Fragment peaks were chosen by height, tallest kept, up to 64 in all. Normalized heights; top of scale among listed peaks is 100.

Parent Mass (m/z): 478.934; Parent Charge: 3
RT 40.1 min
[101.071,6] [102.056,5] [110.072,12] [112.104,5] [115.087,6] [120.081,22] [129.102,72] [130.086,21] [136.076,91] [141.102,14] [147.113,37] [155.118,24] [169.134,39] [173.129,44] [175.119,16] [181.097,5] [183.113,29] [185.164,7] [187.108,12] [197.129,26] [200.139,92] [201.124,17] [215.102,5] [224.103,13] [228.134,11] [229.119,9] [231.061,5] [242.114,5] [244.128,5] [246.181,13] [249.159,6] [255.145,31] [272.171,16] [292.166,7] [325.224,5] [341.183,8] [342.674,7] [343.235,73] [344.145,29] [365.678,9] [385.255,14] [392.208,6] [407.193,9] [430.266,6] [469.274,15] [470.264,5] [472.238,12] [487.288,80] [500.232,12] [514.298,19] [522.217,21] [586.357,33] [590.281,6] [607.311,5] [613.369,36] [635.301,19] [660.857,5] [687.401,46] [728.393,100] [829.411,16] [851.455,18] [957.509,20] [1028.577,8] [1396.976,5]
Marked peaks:
y1: 147.113
y2: 246.181
y3: 343.235
y4: 430.266
y5: 487.288
y6: 586.357
y7: 687.401
b2: 292.166
b3: 407.193
b4: 522.217
b5: 635.301
y1-H2O: 129.102
y1-NH3: 130.086
y3-H2O: 325.224
y5-H2O: 469.274
y5-NH3: 470.264
a5: 607.311
internal-GSP-H2O: 224.103
internal-GSP: 242.114
internal-VGS: 244.128
internal-VGSP: 341.183
internal-DDL: 344.145
internal-KDDL: 472.238
immonium Y: 136.076
Best hit: YKDDLLTVGSPVK
Match probability: 99%
Modified residues: none | Calculated monoisotopic mass: 1433.7766 Da | Explained intensity: 46% | Cleavages seen: 11 of 12 | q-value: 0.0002 | Source protein: HTH OST-type domain-containing protein (TPE_2335, S6A919) | Residues: 273-285 | Precursor neutral mass: 1433.780 Da | Order taken from the database: Y1-K2

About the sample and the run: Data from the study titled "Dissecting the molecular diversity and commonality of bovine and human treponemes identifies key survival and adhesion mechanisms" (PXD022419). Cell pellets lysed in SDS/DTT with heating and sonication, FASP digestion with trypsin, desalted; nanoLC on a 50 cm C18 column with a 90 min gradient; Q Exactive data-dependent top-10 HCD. Conditions of this sample: organism: Treponema pedis; material: cell pellet. Proteins were proteolysed with trypsin. The mass spectrometer used for acquisition was Q Exactive.